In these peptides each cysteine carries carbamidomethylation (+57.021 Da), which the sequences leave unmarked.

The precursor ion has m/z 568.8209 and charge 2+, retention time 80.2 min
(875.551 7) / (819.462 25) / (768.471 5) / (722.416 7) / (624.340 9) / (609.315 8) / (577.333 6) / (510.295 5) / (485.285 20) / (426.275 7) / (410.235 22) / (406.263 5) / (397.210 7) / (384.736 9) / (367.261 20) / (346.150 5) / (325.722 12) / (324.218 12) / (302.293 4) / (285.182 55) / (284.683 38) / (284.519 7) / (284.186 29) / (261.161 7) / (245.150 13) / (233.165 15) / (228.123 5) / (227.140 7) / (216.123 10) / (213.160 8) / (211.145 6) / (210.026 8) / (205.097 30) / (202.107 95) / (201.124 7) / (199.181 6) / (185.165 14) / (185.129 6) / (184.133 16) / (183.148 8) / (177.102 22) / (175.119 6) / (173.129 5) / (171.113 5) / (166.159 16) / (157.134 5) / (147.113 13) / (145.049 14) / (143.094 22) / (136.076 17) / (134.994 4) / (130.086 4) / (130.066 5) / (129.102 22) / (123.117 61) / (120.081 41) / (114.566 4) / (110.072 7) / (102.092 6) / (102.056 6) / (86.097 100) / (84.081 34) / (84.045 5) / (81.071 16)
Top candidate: GFLPLADLYK
ID confidence: high
Elemental formula: C56H85N11O14
Calculated monoisotopic mass: 1135.6277 Da
Precursor mass error: -0.4 ppm
From protein: DNA/RNA-binding domain-containing protein (Esi_0327_0024, D7FXG2)
Position in protein: 475-484
Organism: Ectocarpus siliculosus
Observed mass: 1135.627 Da
Residues whose order the peaks leave open: G1-F2, L5-Y9
Identified fragments:
(875.551 7) <none> / (819.462 25) <y7+> / (768.471 5) <none> / (722.416 7) <y6+> / (624.340 9) <none> / (609.315 8) <none> / (577.333 6) <none> / (510.295 5) <internal PLADL> / (485.285 20) <none> / (426.275 7) <none> / (410.235 22) <y7++> / (406.263 5) <none> / (397.210 7) <internal PLAD> / (384.736 9) <none> / (367.261 20) <none> / (346.150 5) <none> / (325.722 12) <none> / (324.218 12) <none> / (302.293 4) <none> / (285.182 55) <none> / (284.683 38) <none> / (284.519 7) <none> / (284.186 29) <none> / (261.161 7) <none> / (245.150 13) <none> / (233.165 15) <none> / (228.123 5) <none> / (227.140 7) <none> / (216.123 10) <none> / (213.160 8) <none> / (211.145 6) <none> / (210.026 8) <none> / (205.097 30) <b2+> / (202.107 95) <none> / (201.124 7) <none> / (199.181 6) <none> / (185.165 14) <none> / (185.129 6) <none> / (184.133 16) <none> / (183.148 8) <none> / (177.102 22) <a2+> / (175.119 6) <none> / (173.129 5) <none> / (171.113 5) <none> / (166.159 16) <none> / (157.134 5) <none> / (147.113 13) <y1+> / (145.049 14) <none> / (143.094 22) <none> / (136.076 17) <Imm-Y> / (134.994 4) <none> / (130.086 4) <y1-NH3+> / (130.066 5) <none> / (129.102 22) <y1-H2O+> / (123.117 61) <none> / (120.081 41) <Imm-F> / (114.566 4) <none> / (110.072 7) <none> / (102.092 6) <none> / (102.056 6) <none> / (86.097 100) <Imm-L/I> / (84.081 34) <Imm-K-NH3> / (84.045 5) <none> / (81.071 16) <none>

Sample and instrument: Biological source: Ectocarpus siliculosus. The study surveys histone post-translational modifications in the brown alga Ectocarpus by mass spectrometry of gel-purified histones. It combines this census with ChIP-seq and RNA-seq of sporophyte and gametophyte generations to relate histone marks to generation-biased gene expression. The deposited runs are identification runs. Sample details: strain: Ec32; material: histones from isolated nuclei; extract: acid-extracted histones, SDS-PAGE gel band, protease digest. Protein cleavage by trypsin. Note that the data were acquired on Q Exactive HF-X with HCD fragmentation.